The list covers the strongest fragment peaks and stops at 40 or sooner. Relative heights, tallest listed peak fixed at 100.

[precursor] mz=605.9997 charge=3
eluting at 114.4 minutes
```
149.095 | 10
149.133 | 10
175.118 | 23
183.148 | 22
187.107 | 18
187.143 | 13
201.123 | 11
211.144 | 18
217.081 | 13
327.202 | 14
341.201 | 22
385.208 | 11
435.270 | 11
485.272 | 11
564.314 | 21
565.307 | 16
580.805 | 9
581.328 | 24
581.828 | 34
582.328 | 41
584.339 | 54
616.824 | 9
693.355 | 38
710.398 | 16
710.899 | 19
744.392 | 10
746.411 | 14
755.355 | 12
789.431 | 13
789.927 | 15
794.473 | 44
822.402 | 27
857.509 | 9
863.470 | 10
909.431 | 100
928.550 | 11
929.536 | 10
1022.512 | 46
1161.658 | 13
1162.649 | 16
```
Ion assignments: 175.118 (y1) | 435.270 (y3) | 564.314 (y4) | 693.355 (y5) | 822.402 (y6) | 909.431 (y7) | 1022.512 (y8) | 616.824 (y10++) | 485.272 (b5) | 584.339 (b6) | 341.201 (b7++) | 794.473 (b8) | 183.148 (internal-PI-CO) | 201.123 (internal-IS) | 211.144 (internal-PI) | 217.081 (internal-SE) | 385.208 (internal-DLGV)
First choice: AKDLGVPIISEEEFLR
Posterior probability: 0.99
Modified residues: none | Calculated monoisotopic mass: 1814.9778 Da | Mass error: -0.3 ppm | Cleavages seen: 10 of 15 | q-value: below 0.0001 | Observed mass: 1814.977 Da

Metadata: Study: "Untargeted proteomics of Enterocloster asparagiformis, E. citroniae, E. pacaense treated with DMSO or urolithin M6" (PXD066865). The sample: material: cell lysate; treatment: vehicle (DMSO); time: 4 h. Proteolysis was carried out with trypsin. Mass spectrometer used: Orbitrap Fusion.